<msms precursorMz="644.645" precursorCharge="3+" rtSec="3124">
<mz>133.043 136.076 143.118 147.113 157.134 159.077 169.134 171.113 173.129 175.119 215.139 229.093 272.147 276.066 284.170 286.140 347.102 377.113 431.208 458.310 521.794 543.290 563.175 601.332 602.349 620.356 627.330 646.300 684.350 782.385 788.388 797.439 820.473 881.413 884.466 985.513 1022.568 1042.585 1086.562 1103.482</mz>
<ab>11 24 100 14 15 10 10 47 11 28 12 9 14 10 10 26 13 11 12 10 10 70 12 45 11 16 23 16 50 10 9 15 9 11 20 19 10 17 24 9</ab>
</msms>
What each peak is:
147.113  y1 +K
284.170  y2 +H
431.208  y3 +M(ox)
627.330  y5 +PV
684.350  y6 +G
797.439  y7 +L
884.466  y8 +S
985.513  y9 +T
1086.562  y10 +T
881.413  y16²⁺
171.113  b2 +AV
286.140  b3 +D
620.356  y6-CH4SO
820.473  y8-CH4SO
1022.568  y10-CH4SO
143.118  a2
215.139  int. TL
276.066  int. C(cam)D
347.102  int. DAC(cam)
377.113  int. C(cam)DT
133.043  imm. C(cam)
Putative peptide: AVDAC(cam)DTLTTSLGPVM(ox)HK - 0.99
Elemental formula: C80H134N22O29S2 | Calculated monoisotopic mass: 1930.9128 Da | Intensity explained: 58% | Protein: Mannitol 1-phosphate dehydrogenase (MPDH1, D7FMJ8) | Protein positions: 234-251 | Organism: Ectocarpus siliculosus | Stretches of unproven order: A1-V2, A4-L8, P14-V15

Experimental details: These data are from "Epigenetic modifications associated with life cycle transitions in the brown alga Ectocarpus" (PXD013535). The sample was prepared from Ectocarpus siliculosus. Sample details: strain: Ec32; material: histones from isolated nuclei; extract: acid-extracted histones, SDS-PAGE gel band, protease digest. Protein digestion was performed with trypsin. Measured on Q Exactive HF-X (HCD).